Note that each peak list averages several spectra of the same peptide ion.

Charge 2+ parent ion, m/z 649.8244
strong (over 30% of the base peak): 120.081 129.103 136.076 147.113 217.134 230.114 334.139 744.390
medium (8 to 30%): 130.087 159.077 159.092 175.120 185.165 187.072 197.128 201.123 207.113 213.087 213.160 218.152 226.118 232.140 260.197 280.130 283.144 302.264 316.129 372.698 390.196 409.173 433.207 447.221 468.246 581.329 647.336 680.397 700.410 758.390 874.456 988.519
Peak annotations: y(1) +K at 147.113 | y(4) +NAN[Deamidated] at 447.221 | y(6) +TV at 647.336 | y(7) +P at 744.390 | y(7)^2 at 372.698 | y(9) +PF at 988.519 | y(1)-18 at 129.103 | y(1)-17 at 130.087 | a(2) at 283.144 | immonium F at 120.081 | immonium Y at 136.076
Top candidate: FYPFPTVNAN[Deamidated]K [70%]; FYPFPTVN[Deamidated]ANK [30%]

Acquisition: Material from Escherichia coli was analysed. These are HCD spectra.